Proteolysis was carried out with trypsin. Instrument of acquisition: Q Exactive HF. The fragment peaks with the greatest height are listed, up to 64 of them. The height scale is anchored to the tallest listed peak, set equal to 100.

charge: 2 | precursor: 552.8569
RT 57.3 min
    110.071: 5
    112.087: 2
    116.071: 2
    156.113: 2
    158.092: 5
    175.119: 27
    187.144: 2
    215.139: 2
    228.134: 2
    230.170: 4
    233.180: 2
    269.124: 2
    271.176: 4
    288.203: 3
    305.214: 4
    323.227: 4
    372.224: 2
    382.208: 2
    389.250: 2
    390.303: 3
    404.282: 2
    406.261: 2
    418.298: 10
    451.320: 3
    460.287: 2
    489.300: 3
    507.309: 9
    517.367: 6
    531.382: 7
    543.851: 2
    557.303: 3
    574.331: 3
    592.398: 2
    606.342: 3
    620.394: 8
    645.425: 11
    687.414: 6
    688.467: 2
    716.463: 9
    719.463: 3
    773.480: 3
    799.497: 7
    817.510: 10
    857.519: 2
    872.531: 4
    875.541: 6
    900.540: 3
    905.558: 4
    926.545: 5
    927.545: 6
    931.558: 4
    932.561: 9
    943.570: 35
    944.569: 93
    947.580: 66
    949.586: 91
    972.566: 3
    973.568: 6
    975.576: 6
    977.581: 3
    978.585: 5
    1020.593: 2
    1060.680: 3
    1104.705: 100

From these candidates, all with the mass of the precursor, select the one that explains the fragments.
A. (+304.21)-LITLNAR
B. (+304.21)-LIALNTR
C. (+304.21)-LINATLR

C

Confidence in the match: 90%
Close rivals: (+304.21)-ILNATLR, 10%
Fragment annotation, assuming the first:
* 1104.705 = precursor
* 175.119 = y1
* 645.425 = b3
* 418.298 = b1
* 817.510 = b5
* 716.463 = b4
* 799.497 = b5-H2O
* 531.382 = b2
* 687.414 = y6
* 158.092 = y1-NH3
* 271.176 = y2-NH3
* 305.214 = cleaved tag
* 574.331 = y5
* 557.303 = y5-NH3
* 390.303 = a1
* 288.203 = y2
* 460.287 = y4
* 543.851 = precursor-H2O^2+
* 389.250 = y3
* 112.087 = immonium R-NH3
* 372.224 = y3-NH3
* 688.467 = a4